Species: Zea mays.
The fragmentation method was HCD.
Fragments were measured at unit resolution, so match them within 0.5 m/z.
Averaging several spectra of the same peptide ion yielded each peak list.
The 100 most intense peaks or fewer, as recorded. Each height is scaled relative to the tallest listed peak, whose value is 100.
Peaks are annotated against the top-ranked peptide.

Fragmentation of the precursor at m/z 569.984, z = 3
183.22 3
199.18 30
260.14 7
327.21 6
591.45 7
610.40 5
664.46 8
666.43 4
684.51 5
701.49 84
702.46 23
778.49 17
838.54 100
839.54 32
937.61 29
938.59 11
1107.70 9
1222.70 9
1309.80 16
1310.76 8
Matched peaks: y6 at 701.49, y7 +H at 838.54, y8 +V at 937.61, y10 +GL at 1107.70, y11 +N(+0.98) at 1222.70, y12 +S at 1309.80, y6-NH3 at 684.51, y6 M+1 at 702.46, y7 M+1 at 839.54, y8 M+1 at 938.59, y12 M+1 at 1310.76
Candidate: SVLVSN(+0.98)GLVHGQLLDR [very likely, 85%]
Calculated mass: 1706.9315 Da; Share of listed intensity explained: 79%; Cleavages seen: 6 of 15; Residues whose order the peaks leave open: S1-V4, G7-L8, G11-R16